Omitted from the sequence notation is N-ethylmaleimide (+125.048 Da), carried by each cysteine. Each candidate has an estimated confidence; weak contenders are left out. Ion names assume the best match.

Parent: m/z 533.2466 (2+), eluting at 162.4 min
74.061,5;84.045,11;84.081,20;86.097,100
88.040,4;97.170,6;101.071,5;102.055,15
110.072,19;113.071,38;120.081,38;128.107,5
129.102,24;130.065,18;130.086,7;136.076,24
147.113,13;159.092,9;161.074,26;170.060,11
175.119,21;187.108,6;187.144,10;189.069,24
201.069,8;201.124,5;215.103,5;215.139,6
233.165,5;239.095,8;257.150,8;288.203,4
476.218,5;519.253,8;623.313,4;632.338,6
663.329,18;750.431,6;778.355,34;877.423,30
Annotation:
- 175.119: y1 +R
- 288.203: y2 +I
- 663.329: y4 +CF
- 778.355: y5 +D
- 877.423: y6 +V
- 189.069: b2 +GM
- 161.074: a2
- 187.108: int VD-CO
- 215.103: int VD
- 86.097: imm(L/I)
- 88.040: imm(D)
- 120.081: imm(F)
Matches: {"GMVDCFIR": "99%"}
PTMs: only the fixed ones; Calculated mass: 1064.4783 Da; Error: +0.3 ppm; Bonds covered: 5 of 7; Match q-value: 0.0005; Protein match: ADP,ATP carrier protein (sesB, Q26365); Residues: 68-75; Species: Drosophila melanogaster; Measured neutral mass: 1064.479 Da

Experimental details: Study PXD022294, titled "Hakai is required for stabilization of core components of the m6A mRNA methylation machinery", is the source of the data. Species: Drosophila melanogaster. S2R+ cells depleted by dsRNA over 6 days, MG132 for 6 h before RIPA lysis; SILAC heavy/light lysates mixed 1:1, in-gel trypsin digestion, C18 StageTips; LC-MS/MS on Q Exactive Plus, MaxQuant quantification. Sample details: strain: S2R+; material: cells; genotype: control knockdown (lacZ dsRNA). Cleaved with trypsin. Spectra were acquired by HCD fragmentation; the instrument was Q Exactive Plus.